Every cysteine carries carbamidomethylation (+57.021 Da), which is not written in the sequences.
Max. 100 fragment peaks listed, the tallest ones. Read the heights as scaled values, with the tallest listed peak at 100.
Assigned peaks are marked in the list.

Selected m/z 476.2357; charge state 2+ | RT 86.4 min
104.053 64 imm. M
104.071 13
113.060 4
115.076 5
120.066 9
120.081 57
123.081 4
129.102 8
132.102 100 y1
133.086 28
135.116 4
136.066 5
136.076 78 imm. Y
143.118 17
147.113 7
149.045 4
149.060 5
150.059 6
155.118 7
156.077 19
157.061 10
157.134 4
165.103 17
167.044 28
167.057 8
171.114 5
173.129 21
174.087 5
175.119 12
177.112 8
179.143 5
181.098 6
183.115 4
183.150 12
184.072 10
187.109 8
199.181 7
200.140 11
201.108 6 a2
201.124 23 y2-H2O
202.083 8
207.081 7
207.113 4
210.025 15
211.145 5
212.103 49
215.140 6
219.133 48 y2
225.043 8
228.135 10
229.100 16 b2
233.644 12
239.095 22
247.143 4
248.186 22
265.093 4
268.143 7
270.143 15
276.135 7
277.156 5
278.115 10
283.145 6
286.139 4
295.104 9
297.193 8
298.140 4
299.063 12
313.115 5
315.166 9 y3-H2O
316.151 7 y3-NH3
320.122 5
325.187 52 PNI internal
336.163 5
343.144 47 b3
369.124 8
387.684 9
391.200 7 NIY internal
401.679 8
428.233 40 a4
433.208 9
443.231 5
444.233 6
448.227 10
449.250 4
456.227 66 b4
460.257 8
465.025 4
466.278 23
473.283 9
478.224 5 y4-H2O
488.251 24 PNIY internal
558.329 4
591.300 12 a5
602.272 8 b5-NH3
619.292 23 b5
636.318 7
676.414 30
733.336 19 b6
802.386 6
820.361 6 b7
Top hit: MPNIYNSL (prob. 0.98)
Mods: none; Chemical formula: C42H66N10O13S; Precursor mass error: +3.9 ppm; Matched intensity: 45%; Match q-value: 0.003; Source protein: ATP synthase subunit beta, chloroplastic (atpB, P06284); Termini: one end was not made by the enzyme; Stretches of unproven order: M1-P2

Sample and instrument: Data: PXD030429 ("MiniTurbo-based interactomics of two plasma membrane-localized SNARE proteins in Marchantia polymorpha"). Sampled organism(s): Marchantia polymorpha. Digestion was done with trypsin. Tandem mass spectra were obtained on Q Exactive by means of HCD fragmentation.